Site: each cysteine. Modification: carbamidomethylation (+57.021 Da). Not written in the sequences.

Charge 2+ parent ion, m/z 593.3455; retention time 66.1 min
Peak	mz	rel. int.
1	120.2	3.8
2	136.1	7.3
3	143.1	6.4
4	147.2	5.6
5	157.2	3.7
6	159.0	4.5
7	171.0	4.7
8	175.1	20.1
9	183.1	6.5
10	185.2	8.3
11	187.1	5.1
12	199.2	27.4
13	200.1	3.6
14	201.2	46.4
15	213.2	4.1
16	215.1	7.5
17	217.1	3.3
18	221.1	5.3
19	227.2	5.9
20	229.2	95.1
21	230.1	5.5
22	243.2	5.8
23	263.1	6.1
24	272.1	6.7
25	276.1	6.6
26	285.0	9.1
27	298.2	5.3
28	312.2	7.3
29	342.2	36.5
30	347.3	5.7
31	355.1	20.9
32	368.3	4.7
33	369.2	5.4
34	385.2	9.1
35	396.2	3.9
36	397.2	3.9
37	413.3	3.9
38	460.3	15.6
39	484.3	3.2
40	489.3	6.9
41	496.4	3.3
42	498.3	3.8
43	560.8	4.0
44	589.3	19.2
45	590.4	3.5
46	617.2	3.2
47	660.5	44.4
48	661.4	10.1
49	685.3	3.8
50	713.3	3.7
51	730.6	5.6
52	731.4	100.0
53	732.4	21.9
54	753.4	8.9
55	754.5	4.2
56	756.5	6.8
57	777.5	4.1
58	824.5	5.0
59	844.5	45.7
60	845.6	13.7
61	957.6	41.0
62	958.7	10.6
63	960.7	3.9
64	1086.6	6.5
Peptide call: VELLAAEIATR (prob. 0.99)
Formula: C52H92N14O17 | Calculated monoisotopic mass: 1184.6765 Da | Precursor error: -0.0 ppm | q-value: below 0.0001 | Protein match: Phosphoenolpyruvate carboxylase (ppc, A0QWX4) | Location: 459-469 | Precursor neutral mass: 1184.676 Da
What each peak is:
- 731.4: y7
- 229.2: b2
- 201.2: a2
- 844.5: y8
- 660.5: y6
- 957.6: y9
- 342.2: b3
- 732.4: y7+i
- 175.1: y1
- 589.3: y5
- 460.3: y4
- 845.6: y8+i
- 958.7: y9+i
- 661.4: y6+i
- 276.1: y2
- 1086.6: y10
- 347.3: y3
- 157.2: y1-H2O
- 590.4: y5+i

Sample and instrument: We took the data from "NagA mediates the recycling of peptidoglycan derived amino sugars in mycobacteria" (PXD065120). Source species: Mycolicibacterium smegmatis. Recorded for this sample: material: whole cells; medium: Middlebrook 7H9; time: mid-exponential phase (OD600 0.8); genotype: wild type. enzyme=trypsin. Acquisition instrument: Orbitrap Fusion. MS2 resolution: low (0.5 m/z tolerance).